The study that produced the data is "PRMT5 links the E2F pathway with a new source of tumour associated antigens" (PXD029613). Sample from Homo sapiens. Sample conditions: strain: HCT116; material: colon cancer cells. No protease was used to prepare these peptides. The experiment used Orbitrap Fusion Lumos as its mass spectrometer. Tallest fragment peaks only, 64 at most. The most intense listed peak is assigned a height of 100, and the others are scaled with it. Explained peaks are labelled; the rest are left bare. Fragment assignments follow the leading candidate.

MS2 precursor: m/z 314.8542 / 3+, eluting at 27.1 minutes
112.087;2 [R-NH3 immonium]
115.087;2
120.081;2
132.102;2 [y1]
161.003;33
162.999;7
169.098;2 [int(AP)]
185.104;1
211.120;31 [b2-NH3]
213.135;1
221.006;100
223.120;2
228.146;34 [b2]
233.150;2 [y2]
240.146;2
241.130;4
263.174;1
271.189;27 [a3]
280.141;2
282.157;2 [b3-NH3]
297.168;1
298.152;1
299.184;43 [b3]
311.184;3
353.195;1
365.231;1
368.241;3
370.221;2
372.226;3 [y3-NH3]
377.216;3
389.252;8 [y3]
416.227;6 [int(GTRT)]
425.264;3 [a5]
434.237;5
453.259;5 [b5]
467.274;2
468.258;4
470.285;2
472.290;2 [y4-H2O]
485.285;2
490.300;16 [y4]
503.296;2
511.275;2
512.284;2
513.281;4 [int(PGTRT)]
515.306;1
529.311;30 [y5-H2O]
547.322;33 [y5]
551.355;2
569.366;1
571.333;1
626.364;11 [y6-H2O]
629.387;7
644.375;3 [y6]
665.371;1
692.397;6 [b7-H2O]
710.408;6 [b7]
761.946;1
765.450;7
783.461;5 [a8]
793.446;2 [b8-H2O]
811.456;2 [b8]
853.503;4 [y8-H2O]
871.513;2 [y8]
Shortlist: {"ARAPGTRTL": 0.99}
Calculated monoisotopic mass: 941.5407 Da
Matched intensity: 58%
Bond coverage: 8 of 8
From protein: Metaxin-1 (MTX1, Q13505)
Location: 449-457
Residues whose order the peaks leave open: none